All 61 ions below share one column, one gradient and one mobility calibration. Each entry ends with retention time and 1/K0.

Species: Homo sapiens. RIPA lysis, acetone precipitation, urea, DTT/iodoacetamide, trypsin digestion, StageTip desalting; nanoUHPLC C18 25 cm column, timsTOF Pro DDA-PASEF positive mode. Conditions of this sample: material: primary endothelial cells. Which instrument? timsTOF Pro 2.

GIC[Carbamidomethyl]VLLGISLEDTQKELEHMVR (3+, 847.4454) RT 60.9 min; 1/K0 = 1.097
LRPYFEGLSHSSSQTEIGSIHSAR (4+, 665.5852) RT 25.6 min; 1/K0 = 0.967
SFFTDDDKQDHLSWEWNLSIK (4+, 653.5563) RT 53.0 min; 1/K0 = 0.882
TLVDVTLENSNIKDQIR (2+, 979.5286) RT 35.8 min; 1/K0 = 1.222
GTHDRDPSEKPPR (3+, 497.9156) RT 5.5 min; 1/K0 = 0.847
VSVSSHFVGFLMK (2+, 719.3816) RT 41.3 min; 1/K0 = 1.035
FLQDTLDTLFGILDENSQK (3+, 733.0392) RT 63.5 min; 1/K0 = 1.015
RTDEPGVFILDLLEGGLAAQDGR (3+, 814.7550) RT 63.3 min; 1/K0 = 0.946
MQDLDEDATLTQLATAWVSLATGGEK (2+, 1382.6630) RT 64.1 min; 1/K0 = 1.417
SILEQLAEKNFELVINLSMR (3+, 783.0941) RT 63.0 min; 1/K0 = 1.044
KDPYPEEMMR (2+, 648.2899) RT 15.8 min; 1/K0 = 0.969
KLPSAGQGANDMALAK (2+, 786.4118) RT 16.6 min; 1/K0 = 1.065
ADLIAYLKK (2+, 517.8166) RT 28.6 min; 1/K0 = 0.882
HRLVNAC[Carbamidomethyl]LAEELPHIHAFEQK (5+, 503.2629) RT 34.3 min; 1/K0 = 0.821
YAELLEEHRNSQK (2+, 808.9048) RT 11.2 min; 1/K0 = 1.083
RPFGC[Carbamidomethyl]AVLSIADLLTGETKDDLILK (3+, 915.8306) RT 61.4 min; 1/K0 = 1.149
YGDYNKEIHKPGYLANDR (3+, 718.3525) RT 13.5 min; 1/K0 = 0.931
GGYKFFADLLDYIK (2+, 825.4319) RT 60.7 min; 1/K0 = 1.160
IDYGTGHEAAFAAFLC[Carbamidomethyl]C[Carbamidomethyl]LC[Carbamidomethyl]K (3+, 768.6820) RT 55.2 min; 1/K0 = 1.032
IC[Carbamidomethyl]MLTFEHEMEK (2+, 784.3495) RT 33.3 min; 1/K0 = 1.055
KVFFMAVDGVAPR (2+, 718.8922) RT 37.1 min; 1/K0 = 1.037
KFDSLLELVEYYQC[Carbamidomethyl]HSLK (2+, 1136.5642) RT 58.5 min; 1/K0 = 1.339
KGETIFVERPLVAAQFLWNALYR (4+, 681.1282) RT 61.9 min; 1/K0 = 0.962
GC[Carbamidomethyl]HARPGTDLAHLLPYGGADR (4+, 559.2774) RT 29.1 min; 1/K0 = 0.869
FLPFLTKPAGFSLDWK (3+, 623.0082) RT 59.3 min; 1/K0 = 0.831
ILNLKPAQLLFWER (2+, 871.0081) RT 56.9 min; 1/K0 = 1.134
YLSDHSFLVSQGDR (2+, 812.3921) RT 24.2 min; 1/K0 = 1.068
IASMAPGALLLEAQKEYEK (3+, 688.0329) RT 48.7 min; 1/K0 = 1.024
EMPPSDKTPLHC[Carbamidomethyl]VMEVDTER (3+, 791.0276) RT 27.8 min; 1/K0 = 0.930
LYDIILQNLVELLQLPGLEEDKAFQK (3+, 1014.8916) RT 64.2 min; 1/K0 = 1.080
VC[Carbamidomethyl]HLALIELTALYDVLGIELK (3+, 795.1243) RT 64.0 min; 1/K0 = 1.060
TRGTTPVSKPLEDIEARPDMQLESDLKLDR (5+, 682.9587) RT 38.3 min; 1/K0 = 0.979
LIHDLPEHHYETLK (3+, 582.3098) RT 15.5 min; 1/K0 = 0.905
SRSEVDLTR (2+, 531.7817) RT 8.7 min; 1/K0 = 0.866
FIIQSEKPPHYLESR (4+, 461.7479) RT 23.8 min; 1/K0 = 0.815
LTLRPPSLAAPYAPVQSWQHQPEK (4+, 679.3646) RT 42.2 min; 1/K0 = 1.019
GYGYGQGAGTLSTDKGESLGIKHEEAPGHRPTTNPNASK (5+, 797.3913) RT 15.3 min; 1/K0 = 1.080
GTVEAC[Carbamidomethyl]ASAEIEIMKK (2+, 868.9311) RT 26.7 min; 1/K0 = 1.149
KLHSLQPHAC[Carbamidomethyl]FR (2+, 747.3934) RT 10.1 min; 1/K0 = 1.037
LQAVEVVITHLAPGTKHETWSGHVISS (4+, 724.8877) RT 45.0 min; 1/K0 = 0.949
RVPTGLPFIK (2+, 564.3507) RT 32.9 min; 1/K0 = 0.902
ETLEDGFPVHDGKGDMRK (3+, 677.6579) RT 16.4 min; 1/K0 = 0.891
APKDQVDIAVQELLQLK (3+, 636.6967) RT 57.2 min; 1/K0 = 0.841
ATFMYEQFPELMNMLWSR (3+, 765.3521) RT 63.3 min; 1/K0 = 0.987
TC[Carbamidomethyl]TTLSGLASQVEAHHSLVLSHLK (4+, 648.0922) RT 41.6 min; 1/K0 = 0.940
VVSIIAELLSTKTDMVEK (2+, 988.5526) RT 59.1 min; 1/K0 = 1.263
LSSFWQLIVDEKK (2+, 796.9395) RT 51.9 min; 1/K0 = 1.080
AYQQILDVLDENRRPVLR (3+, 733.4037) RT 42.9 min; 1/K0 = 0.943
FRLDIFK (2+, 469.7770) RT 37.9 min; 1/K0 = 0.860
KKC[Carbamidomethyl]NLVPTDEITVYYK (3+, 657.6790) RT 28.5 min; 1/K0 = 0.904
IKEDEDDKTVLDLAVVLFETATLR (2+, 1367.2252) RT 64.0 min; 1/K0 = 1.418
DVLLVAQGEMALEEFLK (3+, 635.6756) RT 63.9 min; 1/K0 = 0.914
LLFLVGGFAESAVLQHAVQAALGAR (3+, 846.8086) RT 63.4 min; 1/K0 = 1.126
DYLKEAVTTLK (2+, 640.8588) RT 29.1 min; 1/K0 = 0.995
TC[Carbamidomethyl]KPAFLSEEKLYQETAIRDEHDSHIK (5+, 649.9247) RT 25.6 min; 1/K0 = 0.915
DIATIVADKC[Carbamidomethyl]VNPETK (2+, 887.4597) RT 26.8 min; 1/K0 = 1.162
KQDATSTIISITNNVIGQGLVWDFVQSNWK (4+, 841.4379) RT 63.4 min; 1/K0 = 1.081
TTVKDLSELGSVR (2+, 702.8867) RT 24.2 min; 1/K0 = 1.010
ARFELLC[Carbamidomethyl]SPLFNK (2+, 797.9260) RT 47.5 min; 1/K0 = 1.061
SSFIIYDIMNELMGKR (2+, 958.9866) RT 63.5 min; 1/K0 = 1.205
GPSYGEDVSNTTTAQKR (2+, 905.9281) RT 9.5 min; 1/K0 = 1.142